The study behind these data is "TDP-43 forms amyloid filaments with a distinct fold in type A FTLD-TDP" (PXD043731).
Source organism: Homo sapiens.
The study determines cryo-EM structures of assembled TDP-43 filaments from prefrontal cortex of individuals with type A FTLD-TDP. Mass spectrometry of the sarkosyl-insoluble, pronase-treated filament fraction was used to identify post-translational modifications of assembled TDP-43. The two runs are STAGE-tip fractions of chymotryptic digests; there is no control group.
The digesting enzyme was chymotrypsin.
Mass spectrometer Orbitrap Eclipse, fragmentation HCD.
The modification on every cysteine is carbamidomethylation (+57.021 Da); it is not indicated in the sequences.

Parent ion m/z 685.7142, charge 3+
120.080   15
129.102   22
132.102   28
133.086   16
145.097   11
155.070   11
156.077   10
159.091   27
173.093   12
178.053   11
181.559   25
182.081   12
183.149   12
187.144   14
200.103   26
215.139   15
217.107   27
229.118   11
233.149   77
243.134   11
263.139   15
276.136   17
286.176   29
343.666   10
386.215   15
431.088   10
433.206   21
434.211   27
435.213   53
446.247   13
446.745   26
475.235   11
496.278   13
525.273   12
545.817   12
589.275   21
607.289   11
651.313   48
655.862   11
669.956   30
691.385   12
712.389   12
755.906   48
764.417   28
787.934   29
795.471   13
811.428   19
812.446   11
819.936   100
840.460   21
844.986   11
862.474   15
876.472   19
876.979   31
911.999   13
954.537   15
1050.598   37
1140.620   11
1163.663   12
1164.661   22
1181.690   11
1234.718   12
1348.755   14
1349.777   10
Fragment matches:
* 132.102 = y1
* 200.103 = b2
* 215.139 = y2-H2O
* 229.118 = b4-H2O²⁺
* 233.149 = y2
* 286.176 = y3-H2O
* 343.666 = b6²⁺
* 475.235 = b4
* 525.273 = b5-CH4SO
* 589.275 = b5
* 655.862 = b11²⁺
* 691.385 = b12²⁺
* 755.906 = b13²⁺
* 811.428 = b14-NH3²⁺
* 819.936 = b14²⁺
* 876.472 = b15²⁺
* 876.979 = b15²⁺ 13C
* 911.999 = b16²⁺
Call: AQM(+15.99)KNPILERLAEQIATL (confidence 99%)
Modifications: oxidation on M3 | Formula: C89H155N25O28S | Calculated monoisotopic mass: 2054.1194 Da | Mass error: +0.7 ppm | Share of listed intensity explained: 37% | Cleavages seen: 11 of 17 | Protein's organism: Homo sapiens | Residues the ladder does not order: A1-Q2, M3-K4, I7-L11